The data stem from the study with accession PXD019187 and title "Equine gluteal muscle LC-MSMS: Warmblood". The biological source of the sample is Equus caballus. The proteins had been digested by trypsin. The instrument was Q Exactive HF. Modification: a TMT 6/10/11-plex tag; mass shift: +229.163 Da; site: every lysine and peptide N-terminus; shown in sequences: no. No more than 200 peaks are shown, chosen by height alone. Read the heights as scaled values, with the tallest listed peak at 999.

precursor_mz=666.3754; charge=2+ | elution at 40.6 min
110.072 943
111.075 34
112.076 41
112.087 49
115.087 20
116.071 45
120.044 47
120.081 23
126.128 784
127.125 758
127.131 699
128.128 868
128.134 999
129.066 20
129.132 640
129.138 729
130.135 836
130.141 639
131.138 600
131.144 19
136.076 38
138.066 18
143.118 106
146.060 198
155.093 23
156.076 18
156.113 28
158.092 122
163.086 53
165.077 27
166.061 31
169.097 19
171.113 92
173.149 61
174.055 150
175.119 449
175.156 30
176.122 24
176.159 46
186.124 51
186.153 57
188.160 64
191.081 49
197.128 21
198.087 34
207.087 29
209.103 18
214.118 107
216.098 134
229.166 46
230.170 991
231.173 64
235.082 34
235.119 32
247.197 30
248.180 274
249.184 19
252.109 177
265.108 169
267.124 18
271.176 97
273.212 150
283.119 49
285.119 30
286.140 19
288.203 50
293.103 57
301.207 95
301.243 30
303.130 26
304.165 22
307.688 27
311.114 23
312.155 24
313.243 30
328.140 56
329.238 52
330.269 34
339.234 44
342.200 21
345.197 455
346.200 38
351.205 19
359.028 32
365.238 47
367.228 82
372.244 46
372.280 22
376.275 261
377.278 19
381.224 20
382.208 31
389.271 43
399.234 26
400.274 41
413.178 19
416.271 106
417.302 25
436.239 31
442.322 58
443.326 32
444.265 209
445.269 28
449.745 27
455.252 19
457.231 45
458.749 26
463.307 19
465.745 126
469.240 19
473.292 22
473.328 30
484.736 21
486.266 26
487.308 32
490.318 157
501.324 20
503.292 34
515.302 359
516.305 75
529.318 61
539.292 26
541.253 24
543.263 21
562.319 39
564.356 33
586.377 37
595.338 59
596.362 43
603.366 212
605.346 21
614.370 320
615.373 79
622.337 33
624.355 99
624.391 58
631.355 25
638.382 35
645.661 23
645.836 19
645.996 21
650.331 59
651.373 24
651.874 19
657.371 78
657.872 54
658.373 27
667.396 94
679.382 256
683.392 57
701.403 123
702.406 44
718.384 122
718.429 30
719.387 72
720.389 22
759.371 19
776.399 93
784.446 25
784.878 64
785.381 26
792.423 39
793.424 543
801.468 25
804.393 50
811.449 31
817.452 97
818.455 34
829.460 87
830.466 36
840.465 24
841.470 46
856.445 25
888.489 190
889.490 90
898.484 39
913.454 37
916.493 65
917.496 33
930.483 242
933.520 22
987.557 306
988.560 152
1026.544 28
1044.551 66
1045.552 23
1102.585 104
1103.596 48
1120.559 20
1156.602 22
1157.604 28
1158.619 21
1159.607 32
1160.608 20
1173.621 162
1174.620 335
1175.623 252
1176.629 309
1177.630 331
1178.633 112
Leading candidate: DVAVSQSQLR
Certainty: secure
Modifications: only the fixed ones; Calculated monoisotopic mass: 1330.7408 Da; Share of listed intensity explained: 57%; Bond coverage: 9 of 9; Protein: 5'-nucleotidase, cytosolic IA (NT5C1A, A0A9L0S8Q7); Protein's organism: Equus caballus; Neutral mass: 1330.736 Da; Order taken from the database: none
Assigned peaks:
- 175.119: y1
- 288.203: y2
- 503.292: y4
- 631.355: y5
- 718.384: y6
- 817.452: y7
- 888.489: y8
- 987.557: y9
- 345.197: b1
- 444.265: b2
- 515.302: b3
- 614.370: b4
- 701.403: b5
- 829.460: b6
- 916.493: b7
- 1044.551: b8
- 158.092: y1-NH3
- 271.176: y2-NH3
- 399.234: y3-NH3
- 486.266: y4-NH3
- 436.239: y8-NH3++
- 596.362: b4-H2O
- 683.392: b5-H2O
- 811.449: b6-H2O
- 898.484: b7-H2O
- 1026.544: b8-H2O
- 416.271: a2
- 487.308: a3
- 586.377: a4
- 801.468: a6
- 657.371: precursor-H2O++
- 285.119: SQS-H2O internal
- 303.130: SQS internal
- 112.087: immonium R-NH3
- 230.170: tag ion
- 126.128: reporter ion
- 127.125: reporter ion
- 127.131: reporter ion
- 128.128: reporter ion
- 128.134: reporter ion
- 129.132: reporter ion
- 129.138: reporter ion
- 130.135: reporter ion
- 130.141: reporter ion
- 131.138: reporter ion
- 131.144: reporter ion
- 176.122: y1 13C
- 231.173: tag ion 13C
- 346.200: b1 13C
- 445.269: b2 13C
- 516.305: b3 13C
- 615.373: b4 13C
- 657.872: precursor-H2O++ 13C
- 658.373: precursor-H2O++ 13C2
- 702.406: b5 13C
- 719.387: y6 13C
- 720.389: y6 13C2
- 818.455: y7 13C
- 830.466: b6 13C
- 889.490: y8 13C
- 917.496: b7 13C
- 988.560: y9 13C
- 1045.552: b8 13C